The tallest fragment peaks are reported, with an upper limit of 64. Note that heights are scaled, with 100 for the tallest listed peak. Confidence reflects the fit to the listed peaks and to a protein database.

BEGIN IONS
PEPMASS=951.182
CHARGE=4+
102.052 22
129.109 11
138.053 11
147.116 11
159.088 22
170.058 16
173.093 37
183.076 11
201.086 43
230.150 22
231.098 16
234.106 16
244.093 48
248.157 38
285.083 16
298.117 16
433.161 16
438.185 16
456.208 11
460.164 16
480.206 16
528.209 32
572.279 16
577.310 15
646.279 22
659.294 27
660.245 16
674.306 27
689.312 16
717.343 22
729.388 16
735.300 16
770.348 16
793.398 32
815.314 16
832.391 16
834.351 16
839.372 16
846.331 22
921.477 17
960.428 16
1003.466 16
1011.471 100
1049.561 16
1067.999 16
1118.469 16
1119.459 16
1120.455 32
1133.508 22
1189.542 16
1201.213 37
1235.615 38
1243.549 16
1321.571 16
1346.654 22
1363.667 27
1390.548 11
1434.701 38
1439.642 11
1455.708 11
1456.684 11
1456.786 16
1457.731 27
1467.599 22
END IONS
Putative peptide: AEWDTDQWKTENYINENTEAQGEQKESSELTK (0.90)
Backbone bonds with an ion: 12 of 31; Observed mass: 3800.699 Da; Order not fixed by the main ion series: A1-E2, W3-Q7, W8-Y13, N15-E19, G22-E23, E26-S27, S28-L30, T31-K32
Annotation: a2+ (173.09); b2-H2O+ (183.08); b2+ (201.09); y2-H2O+ (230.15); int(TE) (231.10); int(DQ) (244.09); y2+ (248.16); int(DTDQ) (460.16); y5+ (577.31); y7+ (793.40); b13++ (834.35); b7+ (846.33); y8+ (921.48); y18++ (1011.47); y9+ (1049.56); y19++ (1068.00); y30+++ (1201.21); y11+ (1235.62); b10-H2O+ (1243.55); y12-NH3+ (1346.65); y12+ (1363.67); y13+ (1434.70)

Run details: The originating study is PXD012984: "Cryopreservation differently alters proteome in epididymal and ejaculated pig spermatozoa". The sample analysed here came from Sus scrofa domesticus. Recorded for this sample: material: spermatozoa. For digestion, trypsin was used. These spectra were measured on TripleTOF 5600.